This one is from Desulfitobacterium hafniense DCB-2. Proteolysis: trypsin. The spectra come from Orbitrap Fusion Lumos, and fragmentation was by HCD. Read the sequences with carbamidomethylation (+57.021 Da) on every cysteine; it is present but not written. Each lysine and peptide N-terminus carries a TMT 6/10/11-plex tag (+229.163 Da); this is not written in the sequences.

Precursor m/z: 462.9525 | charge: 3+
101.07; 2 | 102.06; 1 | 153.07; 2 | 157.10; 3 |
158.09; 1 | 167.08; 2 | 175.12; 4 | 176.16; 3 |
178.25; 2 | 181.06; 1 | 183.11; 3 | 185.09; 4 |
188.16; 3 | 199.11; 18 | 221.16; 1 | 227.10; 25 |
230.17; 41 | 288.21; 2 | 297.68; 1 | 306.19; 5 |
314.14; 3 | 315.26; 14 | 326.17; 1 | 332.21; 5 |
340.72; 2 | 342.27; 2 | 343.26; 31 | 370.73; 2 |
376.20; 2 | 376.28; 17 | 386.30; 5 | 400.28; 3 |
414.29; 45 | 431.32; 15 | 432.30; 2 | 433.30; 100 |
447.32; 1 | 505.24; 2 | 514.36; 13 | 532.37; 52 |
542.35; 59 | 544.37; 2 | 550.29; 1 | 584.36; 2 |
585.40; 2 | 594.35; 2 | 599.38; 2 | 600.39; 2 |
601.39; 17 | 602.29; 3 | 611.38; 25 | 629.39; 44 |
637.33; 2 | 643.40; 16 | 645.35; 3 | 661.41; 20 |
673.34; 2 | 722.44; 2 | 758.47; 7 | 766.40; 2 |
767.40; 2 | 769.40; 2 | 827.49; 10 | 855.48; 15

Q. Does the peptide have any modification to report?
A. None to report.

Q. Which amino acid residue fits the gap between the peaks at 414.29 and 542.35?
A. That is a gap of 128.06, so it matches glutamine (Q) (residue mass 128.06).

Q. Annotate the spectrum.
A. 376.28 y1 +K, 433.30 y2 +G, 532.37 y3 +V, 661.41 y4 +E, 758.47 y5 +P, 343.26 b1 +I, 414.29 b2 +A, 542.35 b3 +Q, 629.39 b4 +S, 855.48 b6 +PE, 643.40 y4-H2O, 370.73 y5-H2O++, 827.49 y6-H2O, 611.38 b4-H2O, 315.26 a1, 386.30 a2, 514.36 a3, 601.39 a4, 157.10 internal-VG, 167.08 internal-SP-H2O, 185.09 internal-SP, 199.11 internal-PE-CO, 227.10 internal-PE, 314.14 internal-SPE, 326.17 internal-PEV, 101.07 imm Q, 102.06 imm E, 230.17 cleaved tag

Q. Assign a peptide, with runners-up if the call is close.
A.
* IAQSPEVGK, confident, 99%

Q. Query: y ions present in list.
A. y1, y2, y3, y4 and y5.

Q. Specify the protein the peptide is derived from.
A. Phosphoribosylamine--glycine ligase (purD, B8FP07), residues 21 to 29.